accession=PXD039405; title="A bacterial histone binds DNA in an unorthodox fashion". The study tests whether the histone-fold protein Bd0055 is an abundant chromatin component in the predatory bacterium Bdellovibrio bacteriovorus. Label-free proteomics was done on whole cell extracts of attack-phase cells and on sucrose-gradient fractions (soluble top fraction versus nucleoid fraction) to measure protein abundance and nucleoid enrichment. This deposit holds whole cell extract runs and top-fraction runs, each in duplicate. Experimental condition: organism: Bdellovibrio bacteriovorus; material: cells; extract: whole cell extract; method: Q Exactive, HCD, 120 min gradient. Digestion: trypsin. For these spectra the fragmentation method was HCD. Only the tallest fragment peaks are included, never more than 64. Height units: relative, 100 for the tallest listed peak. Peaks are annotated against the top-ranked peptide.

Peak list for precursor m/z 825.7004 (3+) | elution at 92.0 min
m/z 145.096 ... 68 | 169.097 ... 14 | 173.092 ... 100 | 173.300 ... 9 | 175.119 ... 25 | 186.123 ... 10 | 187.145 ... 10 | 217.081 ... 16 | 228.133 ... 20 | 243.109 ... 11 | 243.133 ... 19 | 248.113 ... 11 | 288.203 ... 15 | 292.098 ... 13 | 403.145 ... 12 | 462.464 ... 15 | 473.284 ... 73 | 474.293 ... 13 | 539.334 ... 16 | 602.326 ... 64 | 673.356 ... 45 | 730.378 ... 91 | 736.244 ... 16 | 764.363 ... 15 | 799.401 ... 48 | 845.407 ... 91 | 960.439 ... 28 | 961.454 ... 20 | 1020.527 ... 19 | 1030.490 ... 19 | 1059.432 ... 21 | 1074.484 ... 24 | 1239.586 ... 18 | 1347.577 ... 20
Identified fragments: 145.096 = a(2); 173.092 = b(2); 175.119 = y(1); 228.133 = int NL; 288.203 = y(2); 473.284 = y(4); 602.326 = y(5); 673.356 = y(6); 730.378 = y(7); 845.407 = y(8); 960.439 = y(9); 1074.484 = y(10); 1347.577 = y(13)
Peptide: TAVSLM(ox)AHWDSDANDN(deam)GAEANLR [fairly high, 90%]; else TAVSLMAHW(ox)DSDANDN(deam)GAEANLR [very low, 5%]
Positional isomers that this scan does not fully resolve.
Modifications: oxidation on M6 and deamidation on N16 | Theoretical neutral mass: 2474.0768 Da | Mass error: +1.0 ppm | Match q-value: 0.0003 | Protein match: Citrate synthase (B9G79_15575, A0A1Z3NBN3) | Protein positions: 103-125 | Observed mass: 2474.079 Da